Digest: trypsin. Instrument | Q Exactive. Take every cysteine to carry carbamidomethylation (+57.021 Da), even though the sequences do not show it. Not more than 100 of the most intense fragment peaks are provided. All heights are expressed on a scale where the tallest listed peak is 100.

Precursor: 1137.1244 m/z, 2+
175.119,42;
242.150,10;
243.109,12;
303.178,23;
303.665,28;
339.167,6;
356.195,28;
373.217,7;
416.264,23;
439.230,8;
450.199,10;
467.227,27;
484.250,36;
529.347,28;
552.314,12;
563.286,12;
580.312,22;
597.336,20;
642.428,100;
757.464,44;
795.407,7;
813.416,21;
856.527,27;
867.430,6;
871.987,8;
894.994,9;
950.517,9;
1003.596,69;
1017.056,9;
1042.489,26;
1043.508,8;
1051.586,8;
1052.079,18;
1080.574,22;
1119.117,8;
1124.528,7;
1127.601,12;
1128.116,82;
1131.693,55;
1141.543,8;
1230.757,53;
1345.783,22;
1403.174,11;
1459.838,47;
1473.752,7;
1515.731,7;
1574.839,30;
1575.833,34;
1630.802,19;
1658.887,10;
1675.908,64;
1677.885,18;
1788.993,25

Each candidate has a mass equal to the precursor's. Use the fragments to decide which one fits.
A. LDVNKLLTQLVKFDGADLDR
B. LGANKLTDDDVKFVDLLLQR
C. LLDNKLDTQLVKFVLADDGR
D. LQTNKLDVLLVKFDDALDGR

B = LGANKLTDDDVKFVDLLLQR. Matched b and y ions by option: 2 for A, 17 for B, 2 for C and 5 for D.

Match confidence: confident, 99%
Peak annotations: 175.119 [y(1)]; 242.150 [b(3)]; 243.109 [internal GAN]; 303.178 [y(2)]; 339.167 [b(4)-NH3]; 356.195 [b(4)]; 416.264 [y(3)]; 529.347 [y(4)]; 642.428 [y(5)]; 757.464 [y(6)]; 856.527 [y(7)]; 1003.596 [y(8)]; 1043.508 [b(10)]; 1052.079 [y(18)^2+]; 1080.574 [y(19)^2+]; 1128.116 [p-H2O^2+]; 1131.693 [y(9)]; 1230.757 [y(10)]; 1345.783 [y(11)]; 1575.833 [y(13)]; 1658.887 [y(14)-H2O]